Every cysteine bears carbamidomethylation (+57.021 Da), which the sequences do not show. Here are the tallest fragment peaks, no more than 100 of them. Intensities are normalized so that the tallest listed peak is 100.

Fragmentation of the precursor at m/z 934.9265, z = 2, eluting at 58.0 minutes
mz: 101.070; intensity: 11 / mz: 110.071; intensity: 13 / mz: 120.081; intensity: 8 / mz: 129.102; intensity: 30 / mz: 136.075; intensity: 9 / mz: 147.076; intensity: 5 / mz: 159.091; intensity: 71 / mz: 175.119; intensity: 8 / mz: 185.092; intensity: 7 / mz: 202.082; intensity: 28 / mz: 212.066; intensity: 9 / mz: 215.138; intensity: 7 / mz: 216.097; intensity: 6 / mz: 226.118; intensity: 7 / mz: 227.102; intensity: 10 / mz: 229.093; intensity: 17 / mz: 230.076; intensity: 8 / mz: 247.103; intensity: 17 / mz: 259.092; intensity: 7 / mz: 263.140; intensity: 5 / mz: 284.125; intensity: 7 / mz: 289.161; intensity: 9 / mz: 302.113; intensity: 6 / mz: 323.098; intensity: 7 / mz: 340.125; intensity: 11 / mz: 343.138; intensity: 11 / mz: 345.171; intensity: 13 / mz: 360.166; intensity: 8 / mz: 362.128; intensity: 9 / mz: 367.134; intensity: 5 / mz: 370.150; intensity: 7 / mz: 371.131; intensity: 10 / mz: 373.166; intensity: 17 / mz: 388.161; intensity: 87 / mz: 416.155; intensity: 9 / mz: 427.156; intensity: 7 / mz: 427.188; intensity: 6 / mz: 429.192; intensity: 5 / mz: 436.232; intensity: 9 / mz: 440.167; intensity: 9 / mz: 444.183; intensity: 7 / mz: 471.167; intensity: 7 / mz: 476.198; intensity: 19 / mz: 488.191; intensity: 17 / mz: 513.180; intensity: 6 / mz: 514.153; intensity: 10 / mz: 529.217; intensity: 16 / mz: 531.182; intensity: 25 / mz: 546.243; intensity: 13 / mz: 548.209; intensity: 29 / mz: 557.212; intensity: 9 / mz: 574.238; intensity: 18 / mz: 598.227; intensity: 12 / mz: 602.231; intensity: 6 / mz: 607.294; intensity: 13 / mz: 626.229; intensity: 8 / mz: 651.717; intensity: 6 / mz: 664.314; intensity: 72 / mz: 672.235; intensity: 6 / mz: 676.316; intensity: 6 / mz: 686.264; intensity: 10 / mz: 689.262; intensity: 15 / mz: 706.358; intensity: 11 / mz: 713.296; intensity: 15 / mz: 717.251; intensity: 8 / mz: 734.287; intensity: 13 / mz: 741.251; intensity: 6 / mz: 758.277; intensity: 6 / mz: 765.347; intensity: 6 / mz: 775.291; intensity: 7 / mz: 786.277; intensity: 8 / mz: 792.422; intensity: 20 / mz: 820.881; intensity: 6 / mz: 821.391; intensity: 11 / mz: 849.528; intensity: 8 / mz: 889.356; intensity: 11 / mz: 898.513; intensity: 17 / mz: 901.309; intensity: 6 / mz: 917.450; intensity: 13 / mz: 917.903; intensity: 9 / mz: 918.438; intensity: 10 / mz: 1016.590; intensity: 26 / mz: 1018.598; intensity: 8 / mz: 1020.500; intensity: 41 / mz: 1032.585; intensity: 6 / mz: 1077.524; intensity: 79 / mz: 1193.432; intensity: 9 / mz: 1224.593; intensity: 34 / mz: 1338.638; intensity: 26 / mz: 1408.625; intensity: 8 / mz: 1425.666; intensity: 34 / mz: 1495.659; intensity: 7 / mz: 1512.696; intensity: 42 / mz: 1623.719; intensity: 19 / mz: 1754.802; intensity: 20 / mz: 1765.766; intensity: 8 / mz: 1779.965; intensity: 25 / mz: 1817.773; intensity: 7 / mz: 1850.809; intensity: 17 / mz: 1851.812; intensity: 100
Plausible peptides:
- NNQSSNFGPMKGGNFGGR, confident
Modified residues: none; Chemical formula: C77H117N27O26S; Calculated mass: 1867.8384 Da; Precursor error: +0.0 ppm; Share of listed intensity explained: 31%; Bonds covered: 13 of 17; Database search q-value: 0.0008; Taxon: Mus musculus; Neutral mass: 1867.838 Da
Marked peaks:
175.119: y1
289.161: y3
436.232: y4
607.294: y6
664.314: y7
1020.500: y10
1077.524: y11
1224.593: y12
1338.638: y13
1425.666: y14
1512.696: y15
820.881: y16^2+
1754.802: y17
229.093: b2
444.183: b4
1495.659: y15-17
1623.719: y16-17
212.066: b2-17
340.125: b3-17
427.156: b4-17
101.070: Imm-Q
120.081: Imm-F

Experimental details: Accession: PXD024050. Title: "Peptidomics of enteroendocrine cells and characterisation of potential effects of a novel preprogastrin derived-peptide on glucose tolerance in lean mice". Organism of origin: Mus musculus. Sample preparation did not include digestion with a protease. Data were collected on Q Exactive.